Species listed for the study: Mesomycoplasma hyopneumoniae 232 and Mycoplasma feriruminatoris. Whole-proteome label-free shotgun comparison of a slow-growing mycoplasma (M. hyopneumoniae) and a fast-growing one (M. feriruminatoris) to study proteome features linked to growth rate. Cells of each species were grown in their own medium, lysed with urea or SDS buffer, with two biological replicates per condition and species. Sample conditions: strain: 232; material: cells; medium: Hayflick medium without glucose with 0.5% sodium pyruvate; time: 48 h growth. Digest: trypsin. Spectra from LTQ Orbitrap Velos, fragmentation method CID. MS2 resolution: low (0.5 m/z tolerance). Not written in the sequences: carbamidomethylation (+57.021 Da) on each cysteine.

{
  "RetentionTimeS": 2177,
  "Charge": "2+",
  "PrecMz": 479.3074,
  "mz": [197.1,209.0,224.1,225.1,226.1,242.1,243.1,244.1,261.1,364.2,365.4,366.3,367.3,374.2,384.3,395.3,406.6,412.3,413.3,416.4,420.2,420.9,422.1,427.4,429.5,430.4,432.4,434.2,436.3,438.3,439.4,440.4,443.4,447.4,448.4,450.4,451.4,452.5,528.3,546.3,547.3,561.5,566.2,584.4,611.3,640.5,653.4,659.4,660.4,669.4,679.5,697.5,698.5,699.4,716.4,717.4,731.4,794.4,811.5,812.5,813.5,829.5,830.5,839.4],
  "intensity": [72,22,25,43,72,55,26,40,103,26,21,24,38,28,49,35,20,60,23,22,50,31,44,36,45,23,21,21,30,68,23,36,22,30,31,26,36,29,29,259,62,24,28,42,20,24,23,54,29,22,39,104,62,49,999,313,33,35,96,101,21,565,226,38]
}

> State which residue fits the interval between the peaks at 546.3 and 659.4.
A difference of 113.1 is observed; it matches leucine or isoleucine (L/I), residue mass 113.1.

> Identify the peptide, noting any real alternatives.
KIGIATINK 99%

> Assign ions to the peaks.
224.1 (b2-H2O), 225.1 (b2-NH3), 242.1 (b2), 244.1 (y2-NH3), 261.1 (y2), 374.2 (y3), 395.3 (b4-NH3), 412.3 (b4), 413.3 (b4 isotope), 528.3 (y5-H2O), 546.3 (y5), 547.3 (y5 isotope), 584.4 (b6), 659.4 (y6), 660.4 (y6 isotope), 679.5 (b7-H2O), 697.5 (b7), 716.4 (y7), 717.4 (y7 isotope), 794.4 (b8-NH3), 811.5 (b8), 812.5 (y8-NH3), 813.5 (y8-NH3 isotope), 829.5 (y8), 830.5 (y8 isotope)

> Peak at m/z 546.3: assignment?
The signal at m/z 546.3 corresponds to y5, namely the last 5 residues (ATINK), charge 1+.

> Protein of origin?
DNA 3'-5' helicase (pcrA, Q600N7, Mesomycoplasma hyopneumoniae), residues 447 to 455.

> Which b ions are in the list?
b2, b4, b6, b7 and b8.

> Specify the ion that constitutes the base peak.
Peak at m/z 716.4, assigned y7: the last 7 residues (GIATINK), charge 1+.